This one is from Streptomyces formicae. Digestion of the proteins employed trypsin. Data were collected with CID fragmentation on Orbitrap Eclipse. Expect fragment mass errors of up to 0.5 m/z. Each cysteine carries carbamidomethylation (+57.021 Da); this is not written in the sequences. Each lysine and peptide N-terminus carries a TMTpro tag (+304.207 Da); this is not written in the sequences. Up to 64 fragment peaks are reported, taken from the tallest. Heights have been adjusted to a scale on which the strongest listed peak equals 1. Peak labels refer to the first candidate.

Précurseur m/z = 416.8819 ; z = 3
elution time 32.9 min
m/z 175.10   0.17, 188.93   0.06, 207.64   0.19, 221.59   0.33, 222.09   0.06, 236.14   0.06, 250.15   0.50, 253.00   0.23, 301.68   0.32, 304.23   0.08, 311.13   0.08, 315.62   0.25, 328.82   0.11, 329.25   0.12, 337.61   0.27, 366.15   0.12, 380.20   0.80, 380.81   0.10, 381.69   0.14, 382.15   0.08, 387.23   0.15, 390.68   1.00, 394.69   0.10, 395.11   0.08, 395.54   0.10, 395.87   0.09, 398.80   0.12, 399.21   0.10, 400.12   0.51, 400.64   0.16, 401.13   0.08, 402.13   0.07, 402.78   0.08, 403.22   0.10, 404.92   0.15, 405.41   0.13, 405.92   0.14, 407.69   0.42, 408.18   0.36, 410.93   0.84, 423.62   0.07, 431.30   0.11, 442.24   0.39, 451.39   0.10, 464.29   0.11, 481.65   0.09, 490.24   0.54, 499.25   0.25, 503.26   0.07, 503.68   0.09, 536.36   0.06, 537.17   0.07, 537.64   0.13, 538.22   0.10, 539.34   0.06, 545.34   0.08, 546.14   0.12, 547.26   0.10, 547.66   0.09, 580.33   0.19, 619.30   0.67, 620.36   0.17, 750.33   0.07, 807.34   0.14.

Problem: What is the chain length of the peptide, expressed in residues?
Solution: The peptide is 8 residues long.

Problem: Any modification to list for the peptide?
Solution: None.

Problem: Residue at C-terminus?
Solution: R, arginine.

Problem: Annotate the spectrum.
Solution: 175.10 y1, 221.59 b1^2, 250.15 b2^2, 304.23 y2, 315.62 b3^2, 380.20 b4^2, 403.22 y3, 410.93 prec-H2O^3, 423.62 b5^2, 442.24 b1, 464.29 b6-H2O^2, 490.24 y4, 499.25 b2, 538.22 b7^2, 619.30 y5, 620.36 y5 M+1, 750.33 y6, 807.34 y7

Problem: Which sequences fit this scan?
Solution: HGMESVER
Reliability: firm, 99%
Alternatives: n/a

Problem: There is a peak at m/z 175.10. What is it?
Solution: The peak at m/z 175.10 comes from y1, that is, the last residue (R), charge 1+.

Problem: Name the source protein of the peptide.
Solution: Helix-turn-helix transcriptional regulator (J4032_36495, A0ABY3WU92), residues 164 to 171 (not unique: other genes encoding it, 1).

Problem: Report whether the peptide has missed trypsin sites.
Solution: Zero.

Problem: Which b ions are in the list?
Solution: b1, b2, b3, b4, b5 and b7.